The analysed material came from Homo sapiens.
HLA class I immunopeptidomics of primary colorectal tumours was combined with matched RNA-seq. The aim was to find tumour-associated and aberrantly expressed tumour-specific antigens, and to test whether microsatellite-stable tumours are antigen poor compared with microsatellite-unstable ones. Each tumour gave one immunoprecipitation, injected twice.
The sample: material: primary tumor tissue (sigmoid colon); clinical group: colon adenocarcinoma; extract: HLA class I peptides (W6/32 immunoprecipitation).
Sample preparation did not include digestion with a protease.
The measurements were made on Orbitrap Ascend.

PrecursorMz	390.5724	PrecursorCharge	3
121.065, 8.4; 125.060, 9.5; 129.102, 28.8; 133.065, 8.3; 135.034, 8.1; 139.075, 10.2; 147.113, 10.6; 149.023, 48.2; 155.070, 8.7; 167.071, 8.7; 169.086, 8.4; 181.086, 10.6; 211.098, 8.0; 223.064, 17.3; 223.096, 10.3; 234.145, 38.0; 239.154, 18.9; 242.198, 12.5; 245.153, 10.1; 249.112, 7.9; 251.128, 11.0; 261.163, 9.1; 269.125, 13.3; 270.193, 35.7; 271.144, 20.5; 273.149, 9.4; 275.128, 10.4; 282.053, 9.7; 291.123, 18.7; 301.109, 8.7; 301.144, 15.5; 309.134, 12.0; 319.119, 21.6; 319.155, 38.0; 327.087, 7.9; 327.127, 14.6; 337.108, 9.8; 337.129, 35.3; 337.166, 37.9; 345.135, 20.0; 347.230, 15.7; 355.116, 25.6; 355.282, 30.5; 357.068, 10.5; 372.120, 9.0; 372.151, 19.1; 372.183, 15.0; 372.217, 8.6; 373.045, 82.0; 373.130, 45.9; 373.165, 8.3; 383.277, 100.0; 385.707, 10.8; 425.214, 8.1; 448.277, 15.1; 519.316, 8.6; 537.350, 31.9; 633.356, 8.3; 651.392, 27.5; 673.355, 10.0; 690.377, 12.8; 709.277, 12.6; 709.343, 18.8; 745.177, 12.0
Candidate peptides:
- RLLPGNATISK: 99%
Monoisotopic mass: 1168.6928 Da
Cleavages seen: 9 of 10
From protein: Protein mono-ADP-ribosyltransferase PARP14 (PARP14, Q460N5)
Observed mass: 1168.695 Da
Fragment annotation: y1 at 147.113, y2 at 234.145, y3 at 347.230, y4 at 448.277, y5 at 519.316, y6 at 633.356, y7 at 690.377, b2 at 270.193, b3 at 383.277, b5 at 537.350, b6 at 651.392, y1-H2O at 129.102, y7-NH3 at 673.355, y8-NH3(2+) at 385.707, a2 at 242.198, a3 at 355.282, internal PGN at 269.125